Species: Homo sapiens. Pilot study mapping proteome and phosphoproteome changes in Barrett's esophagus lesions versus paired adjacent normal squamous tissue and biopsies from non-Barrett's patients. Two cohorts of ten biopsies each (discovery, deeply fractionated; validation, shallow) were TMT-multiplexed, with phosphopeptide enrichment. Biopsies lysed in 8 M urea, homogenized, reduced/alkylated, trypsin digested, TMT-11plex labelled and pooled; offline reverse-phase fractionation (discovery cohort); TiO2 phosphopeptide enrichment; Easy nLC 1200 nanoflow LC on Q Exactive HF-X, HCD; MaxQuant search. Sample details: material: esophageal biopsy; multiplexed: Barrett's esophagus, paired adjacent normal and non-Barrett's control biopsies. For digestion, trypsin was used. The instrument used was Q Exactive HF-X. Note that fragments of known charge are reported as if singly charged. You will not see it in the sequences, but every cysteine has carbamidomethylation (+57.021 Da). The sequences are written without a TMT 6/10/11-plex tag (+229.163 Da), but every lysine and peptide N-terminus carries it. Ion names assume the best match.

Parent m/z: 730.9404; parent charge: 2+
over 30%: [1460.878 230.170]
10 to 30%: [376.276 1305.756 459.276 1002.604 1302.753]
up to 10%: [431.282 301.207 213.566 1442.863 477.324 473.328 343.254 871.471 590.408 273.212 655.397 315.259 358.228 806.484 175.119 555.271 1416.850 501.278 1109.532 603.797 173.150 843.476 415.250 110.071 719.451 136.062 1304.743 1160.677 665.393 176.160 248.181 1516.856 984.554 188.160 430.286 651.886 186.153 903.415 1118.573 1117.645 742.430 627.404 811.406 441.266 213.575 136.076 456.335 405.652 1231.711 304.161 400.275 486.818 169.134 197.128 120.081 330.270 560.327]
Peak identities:
| m/z | ion |
|---|---|
| 230.17 | whole tag |
| 273.21 | a1 |
| 301.21 | b1 |
| 358.23 | b2 |
| 376.28 | y1 |
| 431.28 | a3 |
| 441.27 | b3-H2O |
| 459.28 | b3 |
| 477.32 | y2 |
| 590.41 | y3 |
| 627.40 | a5 |
| 655.40 | b5 |
| 719.45 | y4 |
| 742.43 | b6 |
| 806.48 | y5 |
| 843.48 | a7 |
| 871.47 | b7 |
| 984.55 | b8 |
| 1002.60 | y7 |
| 1160.68 | y9 |
| 1460.88 | precursor |
Candidate: AGTPVSELTK (prob. 99%)
PTMs: only the fixed ones
Calculated mass: 1459.8652 Da
Matched intensity: 65%
Bond coverage: 8 of 9
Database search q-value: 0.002
Source protein: NEDD4-binding protein 1 (N4BP1, O75113)
Location: 240-249
Observed mass: 1459.866 Da